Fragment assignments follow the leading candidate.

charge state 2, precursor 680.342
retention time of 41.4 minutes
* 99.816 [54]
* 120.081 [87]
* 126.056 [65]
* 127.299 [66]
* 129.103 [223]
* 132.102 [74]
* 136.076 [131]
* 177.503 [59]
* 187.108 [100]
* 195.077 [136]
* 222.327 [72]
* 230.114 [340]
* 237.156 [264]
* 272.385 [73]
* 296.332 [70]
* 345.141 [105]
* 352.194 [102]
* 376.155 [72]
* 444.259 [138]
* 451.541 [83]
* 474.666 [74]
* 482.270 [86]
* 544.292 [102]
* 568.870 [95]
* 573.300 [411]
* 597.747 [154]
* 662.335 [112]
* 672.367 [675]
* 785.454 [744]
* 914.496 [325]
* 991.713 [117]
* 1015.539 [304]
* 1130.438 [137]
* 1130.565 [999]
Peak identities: 187.108: y2, 444.259: y4, 573.300: y5, 672.367: y6, 785.454: y7, 914.496: y8, 1015.539: y9, 1130.565: y10, 230.114: b2, 345.141: b3
Suggested sequence: TQDTELVETRPA
Conf.: 99%
Modifications: none
Matched intensity: 62%
Bond coverage: 8 of 11
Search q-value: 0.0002
Precursor neutral mass: 1358.669 Da
Order not fixed by the main ion series: T1-Q2, T9-R10, P11-A12

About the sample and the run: The sample derives from Homo sapiens. Recorded for this sample: material: ovarian tumor tissue; clinical group: high-grade serous ovarian carcinoma; extract: MHC class I immunoprecipitated peptides (W6/32). Note that the peptides were measured with no protease digestion. The spectra were recorded on Q Exactive HF.